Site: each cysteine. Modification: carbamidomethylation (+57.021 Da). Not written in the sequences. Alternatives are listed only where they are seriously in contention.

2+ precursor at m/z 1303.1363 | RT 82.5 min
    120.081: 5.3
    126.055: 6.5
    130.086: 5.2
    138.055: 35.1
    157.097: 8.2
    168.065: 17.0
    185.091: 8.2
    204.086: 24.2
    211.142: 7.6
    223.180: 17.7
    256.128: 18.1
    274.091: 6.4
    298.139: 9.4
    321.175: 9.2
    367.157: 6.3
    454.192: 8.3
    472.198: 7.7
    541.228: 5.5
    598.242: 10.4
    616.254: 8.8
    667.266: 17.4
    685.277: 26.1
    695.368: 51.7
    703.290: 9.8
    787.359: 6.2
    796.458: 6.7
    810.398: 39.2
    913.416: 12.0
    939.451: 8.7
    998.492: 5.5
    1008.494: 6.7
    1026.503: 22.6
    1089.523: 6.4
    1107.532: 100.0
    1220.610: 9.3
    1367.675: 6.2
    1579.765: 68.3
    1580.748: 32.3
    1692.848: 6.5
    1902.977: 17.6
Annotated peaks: y3 at 321.175, y7 at 695.368, y8 at 810.398, y9 at 939.451, y11 at 1107.532, y12 at 1220.610, y13 at 1367.675, y15 at 1579.765, y16 at 1692.848, y18 at 1902.977, b2 at 185.091, b3 at 256.128, b5 at 472.198, b7 at 616.254, b8 at 703.290, b10 at 913.416, b11 at 1026.503, y1-NH3 at 130.086, y11-H2O at 1089.523, b5-H2O at 454.192, b6-H2O at 541.228, b7-H2O at 598.242, b8-H2O at 685.277, b11-H2O at 1008.494, a2 at 157.097, int. PL at 211.142, int. PAE at 298.139, immonium F at 120.081
Proposed sequence: SPASESGSPLLPDFLPAEN(+0.98)GGFLSSK
P(correct): 0.99
Chemical formula: C116H177N27O41
Theoretical neutral mass: 2604.2595 Da
Error: -0.6 ppm
Matched intensity: 74%
Bonds covered: 14 of 25
Protein: Bridge-like lipid transfer protein family member 3B (Bltp3b, A2RSJ4)

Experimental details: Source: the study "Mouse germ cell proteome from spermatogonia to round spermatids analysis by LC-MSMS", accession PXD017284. Sampled organism(s): Mus musculus. Conditions of this sample: material: male germ cells; fraction: fraction 2. Proteins were subjected to digestion with trypsin. The spectra come from Q Exactive HF, and fragmentation was by HCD.